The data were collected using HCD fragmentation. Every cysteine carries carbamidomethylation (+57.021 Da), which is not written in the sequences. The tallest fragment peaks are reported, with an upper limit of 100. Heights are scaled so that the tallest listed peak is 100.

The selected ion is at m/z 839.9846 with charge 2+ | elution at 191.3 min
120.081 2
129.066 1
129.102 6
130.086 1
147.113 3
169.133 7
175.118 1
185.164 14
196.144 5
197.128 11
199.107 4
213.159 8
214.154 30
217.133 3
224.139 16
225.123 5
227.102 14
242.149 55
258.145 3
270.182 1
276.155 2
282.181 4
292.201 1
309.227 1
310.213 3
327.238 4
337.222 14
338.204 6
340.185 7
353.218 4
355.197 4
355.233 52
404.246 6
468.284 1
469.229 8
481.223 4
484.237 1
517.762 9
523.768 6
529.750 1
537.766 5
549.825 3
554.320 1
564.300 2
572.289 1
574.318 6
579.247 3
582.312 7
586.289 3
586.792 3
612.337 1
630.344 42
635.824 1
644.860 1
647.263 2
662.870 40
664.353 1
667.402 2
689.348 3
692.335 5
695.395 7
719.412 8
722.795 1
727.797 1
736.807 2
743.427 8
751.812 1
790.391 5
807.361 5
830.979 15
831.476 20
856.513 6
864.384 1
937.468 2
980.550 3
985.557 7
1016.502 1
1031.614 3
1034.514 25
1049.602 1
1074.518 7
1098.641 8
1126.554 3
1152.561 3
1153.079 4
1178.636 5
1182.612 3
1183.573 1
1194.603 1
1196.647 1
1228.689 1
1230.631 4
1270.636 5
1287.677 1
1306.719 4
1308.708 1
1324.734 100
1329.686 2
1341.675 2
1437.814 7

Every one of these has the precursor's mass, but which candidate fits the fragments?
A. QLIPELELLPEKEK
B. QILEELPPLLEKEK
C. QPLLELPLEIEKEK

A, QLIPELELLPEKEK. Series b and y, matched ions: 15 for A, 10 for B and 6 for C.

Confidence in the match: confident, 99%
What each peak is: [(147.113, "y1+ +K"), (276.155, "y2+ +E"), (404.246, "y3+ +K"), (630.344, "y5+ +PE"), (743.427, "y6+ +L"), (856.513, "y7+ +L"), (985.557, "y8+ +E"), (1098.641, "y9+ +L"), (549.825, "y9++"), (1324.734, "y11+ +PE"), (662.870, "y11++"), (1437.814, "y12+ +I"), (719.412, "y12++"), (242.149, "b2+ +QL"), (355.233, "b3+ +I"), (129.102, "y1-H2O+"), (130.086, "y1-NH3+"), (258.145, "y2-H2O+"), (612.337, "y5-H2O+"), (1306.719, "y11-H2O+"), (224.139, "b2-H2O+"), (225.123, "b2-NH3+"), (337.222, "b3-H2O+"), (338.204, "b3-NH3+"), (564.300, "b5-NH3+"), (1031.614, "b9-H2O+"), (214.154, "a2+"), (327.238, "a3+"), (830.979, "p-H2O++"), (831.476, "p-NH3++"), (199.107, "int. PE-CO"), (227.102, "int. PE"), (340.185, "int. IPE"), (355.197, "int. PEK"), (468.284, "int. LPEK"), (469.229, "int. PELE"), (484.237, "int. PEKE"), (582.312, "int. PELEL"), (695.395, "int. PELELL")]